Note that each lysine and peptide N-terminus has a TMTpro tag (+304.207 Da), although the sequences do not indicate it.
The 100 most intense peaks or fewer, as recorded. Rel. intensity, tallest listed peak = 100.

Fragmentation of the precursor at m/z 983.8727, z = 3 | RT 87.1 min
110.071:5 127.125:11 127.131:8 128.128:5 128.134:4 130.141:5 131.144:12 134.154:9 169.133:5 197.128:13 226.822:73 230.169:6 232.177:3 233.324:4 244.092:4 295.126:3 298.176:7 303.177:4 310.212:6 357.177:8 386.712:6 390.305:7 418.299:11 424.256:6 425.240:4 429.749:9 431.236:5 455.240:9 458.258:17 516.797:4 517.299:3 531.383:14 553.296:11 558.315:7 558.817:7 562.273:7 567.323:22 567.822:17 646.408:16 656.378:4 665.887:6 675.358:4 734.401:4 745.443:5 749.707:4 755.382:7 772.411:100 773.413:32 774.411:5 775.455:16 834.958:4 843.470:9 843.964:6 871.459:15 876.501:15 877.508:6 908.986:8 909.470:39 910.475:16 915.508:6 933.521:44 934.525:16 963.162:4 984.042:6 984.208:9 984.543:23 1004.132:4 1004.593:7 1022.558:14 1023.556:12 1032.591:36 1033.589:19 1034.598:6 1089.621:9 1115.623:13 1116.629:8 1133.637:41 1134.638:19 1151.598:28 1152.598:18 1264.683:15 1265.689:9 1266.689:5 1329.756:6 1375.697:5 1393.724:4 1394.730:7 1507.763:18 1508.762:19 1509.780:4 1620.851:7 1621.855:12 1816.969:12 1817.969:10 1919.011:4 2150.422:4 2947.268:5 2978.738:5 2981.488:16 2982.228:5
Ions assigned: immonium H 110.07 | reporter ion 127.13 | reporter ion 127.13 | reporter ion 128.13 | reporter ion 128.13 | reporter ion 130.14 | reporter ion 131.14 | reporter ion 134.15 | PV-CO internal 169.13 | PV internal 197.13 | NQ(+0.98) internal 244.09 | VTP internal 298.18 | y2 303.18 | PVI internal 310.21 | INQ(+0.98) internal 357.18 | y6(2+) 386.71 | a1 390.31 | b1 418.30 | PVIN internal 424.26 | y3 431.24 | y7(2+) 455.24 | b2 531.38 | PVINQ(+0.98) internal 553.30 | y4 562.27 | b3 646.41 | y5 675.36 | y6-NH3 755.38 | y6 772.41 | y6+i 773.41 | y6+2i 774.41 | b4 775.46 | b5 876.50 | b5+i 877.51 | y15(2+) 908.99 | y7 909.47 | y7+i 910.48 | b6-H2O 915.51 | b6 933.52 | b6+i 934.53 | a7 1004.59 | y8 1022.56 | y8+i 1023.56 | b7 1032.59 | b7+i 1033.59 | b7+2i 1034.60 | b8-H2O 1115.62 | b8-H2O+i 1116.63 | b8 1133.64 | b8+i 1134.64 | y9 1151.60 | y9+i 1152.60 | y10 1264.68 | y10+i 1265.69 | y10+2i 1266.69 | b10 1329.76 | y11 1393.72 | y12 1507.76 | y12+i 1508.76 | y13 1620.85 | y13+i 1621.86 | y15 1816.97 | y15+i 1817.97
Likeliest peptide: LIDETGVTPVINQ(+0.98)IELHPLMQQR
Conf.: 90%
Could also be: LIDETGVTPVIN(+0.98)QIELHPLMQQR (prob. 5%)
Modified residues: deamidation on Q13
Formula: C124[13C]7H218N32[15N]2O40S
Calculated mass: 2948.5966 Da
Share of listed intensity explained: 71%
Backbone bonds with an ion: 20 of 22
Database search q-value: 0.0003
Neutral mass: 2948.596 Da
Order not fixed by the main ion series: P9-V10, Q22-R23

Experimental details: The digest was prepared with trypsin. Data were collected on Orbitrap Fusion Lumos.